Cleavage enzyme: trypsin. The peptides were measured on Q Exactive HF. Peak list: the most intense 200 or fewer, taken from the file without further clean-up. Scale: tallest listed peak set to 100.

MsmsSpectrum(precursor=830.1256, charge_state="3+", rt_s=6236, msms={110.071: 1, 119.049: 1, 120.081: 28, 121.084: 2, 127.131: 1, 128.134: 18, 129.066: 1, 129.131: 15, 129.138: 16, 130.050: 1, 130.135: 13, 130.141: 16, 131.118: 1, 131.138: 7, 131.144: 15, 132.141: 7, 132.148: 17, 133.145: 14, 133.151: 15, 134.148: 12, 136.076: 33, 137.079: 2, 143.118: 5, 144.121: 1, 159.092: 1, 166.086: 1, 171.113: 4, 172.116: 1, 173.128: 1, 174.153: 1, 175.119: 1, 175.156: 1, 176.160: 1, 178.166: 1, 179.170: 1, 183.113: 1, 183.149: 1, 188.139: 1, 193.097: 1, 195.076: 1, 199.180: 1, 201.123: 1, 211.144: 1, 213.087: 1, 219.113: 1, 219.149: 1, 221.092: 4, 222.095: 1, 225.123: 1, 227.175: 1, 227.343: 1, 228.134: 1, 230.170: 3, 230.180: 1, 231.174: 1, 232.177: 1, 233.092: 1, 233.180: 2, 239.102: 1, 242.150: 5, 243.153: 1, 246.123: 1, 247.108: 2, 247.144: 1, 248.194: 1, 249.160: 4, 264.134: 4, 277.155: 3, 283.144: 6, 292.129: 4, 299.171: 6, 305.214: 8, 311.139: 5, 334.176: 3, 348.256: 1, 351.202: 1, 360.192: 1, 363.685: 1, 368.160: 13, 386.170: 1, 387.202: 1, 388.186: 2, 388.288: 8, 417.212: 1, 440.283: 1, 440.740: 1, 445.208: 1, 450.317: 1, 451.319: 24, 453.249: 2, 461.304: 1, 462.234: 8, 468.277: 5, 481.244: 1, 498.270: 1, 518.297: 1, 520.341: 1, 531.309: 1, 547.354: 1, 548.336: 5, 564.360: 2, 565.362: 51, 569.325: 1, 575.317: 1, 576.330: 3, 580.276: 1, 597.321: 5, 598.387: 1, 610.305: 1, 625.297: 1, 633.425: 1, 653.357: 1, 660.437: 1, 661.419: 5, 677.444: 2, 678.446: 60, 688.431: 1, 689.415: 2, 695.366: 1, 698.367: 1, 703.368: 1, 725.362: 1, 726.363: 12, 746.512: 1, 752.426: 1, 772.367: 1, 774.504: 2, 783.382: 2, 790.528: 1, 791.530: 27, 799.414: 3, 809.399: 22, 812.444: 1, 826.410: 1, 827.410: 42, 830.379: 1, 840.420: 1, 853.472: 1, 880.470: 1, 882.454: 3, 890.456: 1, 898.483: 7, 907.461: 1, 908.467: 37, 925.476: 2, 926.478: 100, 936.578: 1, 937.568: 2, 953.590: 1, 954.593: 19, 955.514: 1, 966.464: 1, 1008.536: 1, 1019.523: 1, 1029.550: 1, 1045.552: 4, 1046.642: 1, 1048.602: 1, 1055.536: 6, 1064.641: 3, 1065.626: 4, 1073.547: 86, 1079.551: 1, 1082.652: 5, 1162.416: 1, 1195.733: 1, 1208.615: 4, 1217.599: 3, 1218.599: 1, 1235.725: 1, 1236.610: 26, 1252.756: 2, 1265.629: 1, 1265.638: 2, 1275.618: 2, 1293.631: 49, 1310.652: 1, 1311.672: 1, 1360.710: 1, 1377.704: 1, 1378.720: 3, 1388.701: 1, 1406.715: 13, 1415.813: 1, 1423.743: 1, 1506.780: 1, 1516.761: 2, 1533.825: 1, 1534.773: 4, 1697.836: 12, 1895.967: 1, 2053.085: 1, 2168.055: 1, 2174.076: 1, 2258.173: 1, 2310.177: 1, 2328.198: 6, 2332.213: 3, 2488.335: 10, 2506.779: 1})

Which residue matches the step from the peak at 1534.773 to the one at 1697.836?
Delta = 163.063; match: tyrosine (Y) (residue mass 163.063).

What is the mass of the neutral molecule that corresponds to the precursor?
Applying (m/z − 1.00728) × 3 yields 2487.355 Da.

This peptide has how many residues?
15 residues long.

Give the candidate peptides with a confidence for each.
[TMTpro]-YEETVFYGLQYILNK[TMTpro], almost certain

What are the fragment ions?
  926.478 b5
  1073.547 b6
  678.446 y3
  565.362 y2
  1293.631 b8
  827.410 b4
  908.467 b5-H2O
  136.076 imm. Y
  120.081 imm. F
  791.530 y4
  1236.610 b7
  451.319 y1
  809.399 b4-H2O
  954.593 y5
  128.134 tag reporter
  132.148 tag reporter
  129.138 tag reporter
  130.141 tag reporter
  129.131 tag reporter
  133.151 tag reporter
  131.144 tag reporter
  133.145 tag reporter
  368.160 internal FYG
  130.135 tag reporter
  1406.715 b9
  134.148 tag reporter
  726.363 b3
  1697.836 b11
  305.214 whole tag
  462.234 internal YGLQ
  131.138 tag reporter
  132.141 tag reporter
  898.483 a5
  1055.536 b6-H2O
  283.144 internal FY-CO
  299.171 internal GLQ
  597.321 b2
  311.139 internal FY
  548.336 y2-NH3
  143.118 internal GL-CO
  242.150 internal LQ
  1082.652 y6
  661.419 y3-NH3
  468.277 b1
  1045.552 a6
  1208.615 a7
  249.160 internal YI-CO
  171.113 internal GL
  292.129 internal QY
  264.134 internal QY-CO
  1065.626 y6-NH3
  1534.773 b10
  221.092 internal YG
  334.176 internal YGL
  277.155 internal YI
  799.414 a4
  1378.720 a9
  774.504 y4-NH3
  1516.761 b10-H2O
  937.568 y5-NH3
  1252.756 y8
  121.084 imm. F M+1
  137.079 imm. Y M+1
  1275.618 b8-H2O
  1265.638 a8
  698.367 a3
  199.180 internal IL-CO
  440.283 a1
  660.437 y3-H2O
  1235.725 y8-NH3
  481.244 internal FYGL
  547.354 y2-H2O
  227.175 internal IL
  247.144 internal VF
  228.134 internal LN
  243.153 internal LQ M+1
  173.128 internal TV-CO
  219.149 internal VF-CO
  1415.813 y9
  518.297 internal LQYI
  569.325 a2
  1195.733 y7
  201.123 internal TV
  222.095 internal YG M+1
  172.116 internal GL M+1
  193.097 internal YG-CO
  183.113 internal TV-H2O
  1388.701 b9-H2O
  1506.780 a10
  144.121 internal GL-CO M+1
  127.131 tag reporter